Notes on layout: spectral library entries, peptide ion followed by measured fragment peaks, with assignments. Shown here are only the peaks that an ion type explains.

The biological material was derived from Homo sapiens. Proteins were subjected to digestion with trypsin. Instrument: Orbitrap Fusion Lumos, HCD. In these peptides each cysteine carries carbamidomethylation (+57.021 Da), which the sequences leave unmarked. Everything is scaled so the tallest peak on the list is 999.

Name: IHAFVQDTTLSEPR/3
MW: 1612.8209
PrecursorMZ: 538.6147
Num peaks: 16
110.0711 793 immonium H
120.0806 999 immonium F
175.1190 390 y1
251.1503 431 b2
255.1452 244 y2-NH3
272.1719 868 y2
322.1875 357 b3
469.2563 335 b4
488.2468 930 y4
568.3245 393 b5
601.3300 776 y5
696.3803 142 b6
702.3777 581 y6
803.4273 170 y7
811.4091 207 b7
918.4500 193 y8
Estimated probability: 99%

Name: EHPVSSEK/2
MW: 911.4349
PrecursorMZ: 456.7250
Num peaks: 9
110.0710 999 immonium H
129.1019 908 y1-H2O
130.0861 278 y1-NH3
147.1124 490 y1
249.0976 419 b2-H2O
267.1082 415 b2
363.1882 148 y3
450.2189 185 y4
646.3417 461 y6
Estimated probability: 95%

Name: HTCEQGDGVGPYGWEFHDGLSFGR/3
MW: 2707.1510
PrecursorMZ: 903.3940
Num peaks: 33
110.0710 827 immonium H
120.0805 622 immonium F
127.0864 164 internal-GP-CO
136.0754 174 immonium Y
155.0813 125 internal-GP
159.0915 327 immonium W
175.1186 224 y1
239.1126 364 b2
399.1516 131 b3
466.2397 166 y4
528.1850 122 b4
636.3464 999 y6
656.2482 113 b5
667.3056 131 y11-NH3++
751.3703 589 y7
828.2987 140 b7
834.3873 154 y14++
871.4057 115 y8-NH3
885.3156 229 b8
888.4297 488 y8
956.3873 196 a9
984.3877 236 b9
998.4675 125 y18++
1023.3965 124 b10-H2O
1035.5004 472 y9
1041.4160 354 b10
1164.5425 407 y10
1333.6219 192 y11-NH3
1350.6344 147 y11
1407.6478 400 y12
1570.7227 156 y13
1667.7722 112 y14
1724.7849 165 y15
Estimated probability: 99%

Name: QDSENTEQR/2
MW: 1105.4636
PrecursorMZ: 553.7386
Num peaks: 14
112.0860 91 immonium R-NH3
158.0912 406 y1-NH3
175.1180 999 y1
216.0980 218 a2
226.0821 194 b2-H2O
227.0681 150 b2-NH3
244.0938 144 b2
303.1770 331 y2
313.1154 258 b3-H2O
544.7318 588 prec-H2O++
647.3097 533 y5
776.3460 249 y6
863.3843 540 y7
978.4050 359 y8
Estimated probability: 99%